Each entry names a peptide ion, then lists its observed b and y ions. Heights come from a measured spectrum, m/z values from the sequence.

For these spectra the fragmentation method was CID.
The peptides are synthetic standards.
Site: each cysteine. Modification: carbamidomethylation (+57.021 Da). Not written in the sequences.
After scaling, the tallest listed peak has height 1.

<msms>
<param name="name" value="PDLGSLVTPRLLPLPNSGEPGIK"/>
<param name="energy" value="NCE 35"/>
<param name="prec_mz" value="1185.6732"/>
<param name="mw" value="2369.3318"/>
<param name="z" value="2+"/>
<mz_values>414.271 470.225 583.309 600.335 682.377 687.367 783.425 794.464 801.410 844.988 880.477 894.523 898.463 951.065 979.041 994.581 1011.547 1023.091 1036.579 1056.078 1079.633 1108.600 1112.620 1137.147 1149.663 1221.684 1262.747 1334.768 1359.799 1472.884 1569.936 1587.922 1683.979 1688.969 1771.011 1788.038 1828.033 1957.075</mz_values>
<intensity_values>0.20 0.01 0.02 0.02 0.03 0.02 0.03 0.02 0.01 0.02 0.02 0.02 0.18 0.03 0.04 0.02 0.01 0.03 0.02 0.03 1.00 0.22 0.10 0.03 0.04 0.03 0.22 0.01 0.01 0.21 0.01 0.16 0.03 0.11 0.01 0.03 0.02 0.25</intensity_values>
<assignment>"y4+" "b5+" "b6+" "y6+" "b7+" "y7+" "b8+" "y15++" "y8+" "y16++" "b9+" "y17++" "y9+" "y18++" "b19++" "y19++" "y10+" "y20++" "b10+" "b21++" "y21++" "y11+" "b22++" "y22++" "b11+" "y12+" "b12+" "y13+" "b13+" "b14+" "b15+" "y15+" "b16+" "y16+" "b17+" "y17+" "b18+" "b19+"</assignment>
</msms>

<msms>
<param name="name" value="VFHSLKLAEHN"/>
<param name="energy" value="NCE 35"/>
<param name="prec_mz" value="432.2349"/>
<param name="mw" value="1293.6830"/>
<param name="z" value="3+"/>
<mz_values>133.061 247.144 270.120 292.145 356.193 356.711 384.203 399.162 412.735 413.253 448.771 456.251 470.199 471.235 513.293 524.780 581.822 583.283 584.319 598.315 711.378 712.414 824.462 911.495</mz_values>
<intensity_values>0.03 0.11 0.04 0.10 0.03 0.13 0.09 0.32 0.02 0.10 0.04 0.24 0.19 0.06 0.03 1.00 0.28 0.18 0.11 0.34 0.02 0.05 0.02 0.02</intensity_values>
<assignment>"y1+" "b2+" "y2+" "y5++" "y6++" "b6++" "b3+" "y3+" "y7++" "b7++" "b8++" "y8++" "y4+" "b4+" "b9++" "y9++" "b10++" "y5+" "b5+" "y10++" "y6+" "b6+" "y7+" "y8+"</assignment>
</msms>

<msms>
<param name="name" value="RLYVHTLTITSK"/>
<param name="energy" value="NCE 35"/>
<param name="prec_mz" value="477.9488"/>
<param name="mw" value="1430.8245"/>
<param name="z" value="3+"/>
<mz_values>147.113 234.145 335.193 385.719 433.256 442.261 448.277 450.761 492.785 532.324 549.324 581.827 599.851 643.367 662.408 669.383 763.456</mz_values>
<intensity_values>0.08 0.17 0.92 0.75 0.50 0.25 0.17 0.33 0.17 1.00 0.67 0.42 0.17 0.33 0.50 0.25 0.67</intensity_values>
<assignment>"y1+" "y2+" "y3+" "b6++" "b3+" "b7++" "y4+" "y8++" "b8++" "b4+" "y5+" "y10++" "b10++" "b11++" "y6+" "b5+" "y7+"</assignment>
</msms>

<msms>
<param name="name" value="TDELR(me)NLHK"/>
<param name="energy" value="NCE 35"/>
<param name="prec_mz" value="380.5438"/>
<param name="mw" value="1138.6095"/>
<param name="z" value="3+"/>
<mz_values>147.113 199.132 217.082 284.172 315.166 341.211 346.124 397.753 462.275 497.259 511.299 519.788 856.452</mz_values>
<intensity_values>0.03 0.06 0.33 0.02 0.05 0.03 0.05 0.24 0.95 0.09 0.33 1.00 0.01</intensity_values>
<assignment>"y1+" "y3++" "b2+" "y2+" "b5++" "y5++" "b3+" "y6++" "y7++" "b8++" "y4+" "y8++" "b7+"</assignment>
</msms>

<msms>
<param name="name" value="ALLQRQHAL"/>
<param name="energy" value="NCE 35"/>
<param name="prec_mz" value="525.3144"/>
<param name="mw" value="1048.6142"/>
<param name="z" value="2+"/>
<mz_values>185.128 203.139 298.213 312.682 340.198 376.712 424.248 426.271 433.254 459.767 468.257 489.796 582.372 624.358 710.431 752.416 847.490 865.500 918.527</mz_values>
<intensity_values>0.05 0.03 0.04 0.01 0.04 0.08 0.32 0.02 0.22 1.00 0.17 0.05 0.03 0.07 0.07 0.09 0.08 0.04 0.01</intensity_values>
<assignment>"b2+" "y2+" "b3+" "y5++" "y3+" "y6++" "b7++" "b4+" "y7++" "b8++" "y4+" "y8++" "b5+" "y5+" "b6+" "y6+" "b7+" "y7+" "b8+"</assignment>
</msms>

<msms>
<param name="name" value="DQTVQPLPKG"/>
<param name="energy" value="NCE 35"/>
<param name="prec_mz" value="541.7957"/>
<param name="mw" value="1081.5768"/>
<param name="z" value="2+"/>
<mz_values>204.134 244.093 301.187 345.140 414.271 420.253 444.209 484.282 504.280 511.324 572.267 639.382 669.320 738.451 782.404 839.499 879.457</mz_values>
<intensity_values>0.06 0.37 0.83 0.15 0.03 0.02 0.25 0.06 0.05 1.00 0.31 0.62 0.02 0.49 0.72 0.83 0.06</intensity_values>
<assignment>"y2+" "b2+" "y3+" "b3+" "y4+" "y8++" "b4+" "y9++" "b9++" "y5+" "b5+" "y6+" "b6+" "y7+" "b7+" "y8+" "b8+"</assignment>
</msms>